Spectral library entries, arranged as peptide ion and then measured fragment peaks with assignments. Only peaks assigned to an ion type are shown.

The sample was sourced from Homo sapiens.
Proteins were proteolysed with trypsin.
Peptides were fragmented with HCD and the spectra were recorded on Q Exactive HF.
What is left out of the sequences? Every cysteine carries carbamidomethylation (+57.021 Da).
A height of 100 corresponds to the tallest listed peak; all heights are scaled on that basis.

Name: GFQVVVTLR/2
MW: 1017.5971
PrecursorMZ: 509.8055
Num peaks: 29
120.081 58 imm. F
158.092 5 y1-17
171.149 6 VV-28 internal
175.119 31 y1
177.102 82 a2
187.144 5 TL-28 internal
199.144 7 VV internal
200.139 10 QV-28 internal
205.097 33 b2
215.139 6 TL internal
228.134 4 QV internal
271.177 9 y2-17
276.135 5 FQ internal
282.181 3 VVT-18 internal
288.203 7 y2
300.192 4 VVT internal
305.162 3 a3
333.156 32 b3
372.225 10 y3-17
389.250 26 y3
398.754 12 y7-18^2
432.224 6 b4
471.295 4 y4-17
488.318 50 y4
587.387 100 y5
686.455 85 y6
796.501 3 y7-18
797.488 18 y7-17
814.513 36 y7
Confidence: secure, 99%

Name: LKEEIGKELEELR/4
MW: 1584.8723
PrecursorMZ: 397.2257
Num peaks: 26
158.093 23 y1-17
175.119 74 y1
186.124 45 GK internal
215.139 19 EI-28 internal
241.082 11 EE-18 internal
242.187 17 b2
243.134 9 EI internal
259.093 18 EE internal
271.177 15 y2-17
288.203 100 y2
297.156 16 GKE-18 internal
315.166 17 GKE internal
371.229 13 b3
399.236 26 y3-18
417.246 64 y3
428.251 12 EIGK internal
472.276 10 a4
487.270 8 y8^2
500.273 16 b4
528.277 30 y4-18
546.288 36 y4
641.361 10 y5-18
659.372 44 y5
770.404 36 y6-18
788.415 57 y6
973.531 9 y8
Confidence: secure, 99%